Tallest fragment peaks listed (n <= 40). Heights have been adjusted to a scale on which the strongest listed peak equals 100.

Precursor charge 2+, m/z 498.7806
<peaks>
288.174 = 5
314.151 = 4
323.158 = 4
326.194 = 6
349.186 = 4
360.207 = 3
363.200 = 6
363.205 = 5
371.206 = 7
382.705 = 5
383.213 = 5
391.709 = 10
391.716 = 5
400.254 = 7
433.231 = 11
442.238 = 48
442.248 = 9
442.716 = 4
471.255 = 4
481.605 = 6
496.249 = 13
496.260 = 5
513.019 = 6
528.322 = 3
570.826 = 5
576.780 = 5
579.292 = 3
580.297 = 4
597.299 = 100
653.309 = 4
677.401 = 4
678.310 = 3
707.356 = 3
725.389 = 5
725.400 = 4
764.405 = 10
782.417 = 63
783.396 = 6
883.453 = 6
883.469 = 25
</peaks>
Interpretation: ITGKTFSSR, 0.99
Modified residues: none | Calculated monoisotopic mass: 995.5400 Da | Precursor error: +6.7 ppm | Explained intensity: 71% | Bond coverage: 6 of 8 | Stretches of unproven order: S7-R9
Assigned peaks: {"349.186": "y3", "363.200": "y6^2+", "382.705": "y7-H2O^2+", "391.709": "y7^2+", "400.254": "b4", "433.231": "y8-H2O^2+", "442.238": "y8^2+", "496.249": "y4", "579.292": "y5-H2O", "597.299": "y5", "725.389": "y6", "764.405": "y7-H2O", "782.417": "y7", "883.469": "y8"}

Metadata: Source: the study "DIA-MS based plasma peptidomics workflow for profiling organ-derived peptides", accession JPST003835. Organism: Mus musculus. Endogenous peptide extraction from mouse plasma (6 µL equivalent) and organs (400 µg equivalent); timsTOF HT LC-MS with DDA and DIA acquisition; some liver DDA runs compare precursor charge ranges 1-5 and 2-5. Recorded for this sample: material: liver; extract: endogenous peptide extract. Protease digestion: not performed. Note that the instrument was timsTOF HT.